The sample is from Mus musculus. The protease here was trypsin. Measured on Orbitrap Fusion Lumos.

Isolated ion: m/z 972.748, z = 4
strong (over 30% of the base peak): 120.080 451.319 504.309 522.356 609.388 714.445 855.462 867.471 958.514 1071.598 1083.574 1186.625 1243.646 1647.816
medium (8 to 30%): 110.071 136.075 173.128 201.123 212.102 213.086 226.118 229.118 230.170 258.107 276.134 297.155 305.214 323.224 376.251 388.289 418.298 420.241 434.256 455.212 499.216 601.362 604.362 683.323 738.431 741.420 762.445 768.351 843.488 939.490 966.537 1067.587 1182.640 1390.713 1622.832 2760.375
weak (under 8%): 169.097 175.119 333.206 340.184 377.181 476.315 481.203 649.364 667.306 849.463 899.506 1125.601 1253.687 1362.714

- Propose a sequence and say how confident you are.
  [+304.2071]-AQPLEDLDGFQELFQTPAGASDSVTVEESAK[+304.2071]
ID confidence: 0.99

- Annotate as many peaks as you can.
  120.080	immonium F
169.097	PA internal
173.128	VT-CO internal
201.123	VT internal
226.118	QP internal
229.118	DL internal
258.107	QE internal
276.134	FQ internal
297.155	PAGA internal
305.214	intact tag
340.184	PLE internal
376.251	b(1)
377.181	FQT internal
451.319	y(1)
455.212	PLED internal
476.315	a(2)
499.216	PAGASD internal
504.309	b(2)
522.356	y(2)
601.362	b(3)
609.388	y(3)
683.323	PLEDLD internal
714.445	b(4)
738.431	y(4)
843.488	b(5)
849.463	y(5)-H2O
867.471	y(5)
958.514	b(6)
966.537	y(6)
1067.587	y(7)
1071.598	b(7)
1186.625	b(8)
1243.646	b(9)
1253.687	y(9)
1362.714	a(10)
1390.713	b(10)
1647.816	b(12)